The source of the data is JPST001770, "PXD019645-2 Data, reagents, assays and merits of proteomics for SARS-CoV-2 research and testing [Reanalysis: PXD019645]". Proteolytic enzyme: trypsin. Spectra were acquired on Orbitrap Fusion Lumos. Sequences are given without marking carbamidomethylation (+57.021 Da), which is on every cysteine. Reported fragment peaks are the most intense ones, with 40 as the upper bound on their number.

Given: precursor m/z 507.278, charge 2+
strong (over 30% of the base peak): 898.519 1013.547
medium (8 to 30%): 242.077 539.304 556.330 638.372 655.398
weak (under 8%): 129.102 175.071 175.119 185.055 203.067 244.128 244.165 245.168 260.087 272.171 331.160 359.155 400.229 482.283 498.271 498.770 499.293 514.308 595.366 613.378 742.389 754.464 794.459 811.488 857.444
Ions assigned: 175.119 y_1; 272.171 y_2; 556.330 y_5; 655.398 y_6; 754.464 y_7; 811.488 y_8; 898.519 y_9; 203.067 b_2; 260.087 b_3; 359.155 b_4; 742.389 b_8; 482.283 y_4-17; 539.304 y_5-17; 638.372 y_6-17; 794.459 y_8-17; 185.055 b_2-18; 242.077 b_3-18; 175.071 a_2; 331.160 a_4; 498.271 precursor-18^2+; 1013.547 precursor; 244.128 int(SGV)
Best match: DSGVVGARPR (confident)
Mods: none
Elemental formula: C41H72N16O14
Cleavages seen: 7 of 9
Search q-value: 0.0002
Order taken from the database: G6-R8